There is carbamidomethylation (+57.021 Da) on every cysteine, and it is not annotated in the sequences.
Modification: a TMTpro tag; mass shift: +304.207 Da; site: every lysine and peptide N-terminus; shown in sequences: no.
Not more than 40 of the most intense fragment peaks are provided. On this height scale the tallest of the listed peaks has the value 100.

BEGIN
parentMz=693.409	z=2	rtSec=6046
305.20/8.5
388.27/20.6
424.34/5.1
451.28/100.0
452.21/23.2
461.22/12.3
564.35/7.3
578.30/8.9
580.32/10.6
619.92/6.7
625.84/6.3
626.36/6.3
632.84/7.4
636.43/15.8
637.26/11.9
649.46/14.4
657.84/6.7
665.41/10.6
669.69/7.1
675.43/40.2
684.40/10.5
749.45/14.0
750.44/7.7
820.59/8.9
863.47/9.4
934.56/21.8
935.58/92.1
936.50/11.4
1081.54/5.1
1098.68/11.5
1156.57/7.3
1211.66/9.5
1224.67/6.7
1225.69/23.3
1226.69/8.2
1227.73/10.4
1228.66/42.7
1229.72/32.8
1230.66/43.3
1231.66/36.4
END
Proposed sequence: FALLADYLR - 99%
Modifications: only the fixed ones; Elemental formula: C60[13C]7H105N13[15N]2O16; Monoisotopic mass: 1384.8039 Da; Explained intensity: 42%; Cleavages seen: 8 of 8; Precursor neutral mass: 1384.803 Da
Ions assigned: {"424.34": "a1", "451.28": "y3", "636.43": "b3", "684.40": "parent-H2O^2", "749.45": "b4", "820.59": "b5", "863.47": "y7", "934.56": "y8", "935.58": "b6", "936.50": "b6 iso1", "1081.54": "b7-NH3", "1098.68": "b7", "1211.66": "b8"}

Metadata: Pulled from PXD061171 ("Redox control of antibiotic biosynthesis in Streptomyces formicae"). The analysed material came from Streptomyces formicae. Recorded for this sample: material: whole-cell biomass; medium: SFM agar; time: 5 days growth. The digest was prepared with trypsin. Mass spectrometer: Orbitrap Eclipse. Fragmentation method: CID. The fragment scans are low resolution (about ±0.5 m/z).